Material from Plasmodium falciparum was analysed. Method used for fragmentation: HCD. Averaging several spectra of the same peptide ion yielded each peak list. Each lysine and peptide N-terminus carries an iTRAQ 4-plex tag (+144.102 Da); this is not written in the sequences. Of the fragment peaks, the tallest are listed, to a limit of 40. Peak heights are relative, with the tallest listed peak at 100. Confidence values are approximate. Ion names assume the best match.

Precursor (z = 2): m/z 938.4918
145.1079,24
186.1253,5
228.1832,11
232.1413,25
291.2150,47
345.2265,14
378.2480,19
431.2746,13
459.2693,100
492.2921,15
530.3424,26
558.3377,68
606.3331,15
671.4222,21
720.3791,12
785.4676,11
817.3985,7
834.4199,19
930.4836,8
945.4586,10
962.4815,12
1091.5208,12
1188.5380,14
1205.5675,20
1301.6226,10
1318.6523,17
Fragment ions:
291.2150  y1 +K
378.2480  y2 +S
492.2921  y3 +N
606.3331  y4 +N
720.3791  y5 +N
834.4199  y6 +N
962.4815  y7 +Q
1091.5208  y8 +E
1205.5675  y9 +N
1318.6523  y10 +L
232.1413  b1 +S
345.2265  b2 +L
459.2693  b3 +N
558.3377  b4 +V
671.4222  b5 +L
785.4676  b6 +N
817.3985  y6-NH3
945.4586  y7-NH3
1188.5380  y9-NH3
1301.6226  y10-NH3
431.2746  a3
530.3424  a4
145.1079  cleaved tag
Sequences that fit:
#1 SLNVLNEQNNNNSK | 99%
PTMs: only the fixed ones
Formula: C71[13C]6H130N24[15N]2O28
Explained intensity: 96%
Source protein: Probable ATP-dependent helicase PF08_0048 (PF08_0048, C0H4W3)
Residues: 1193-1206
Species: Plasmodium falciparum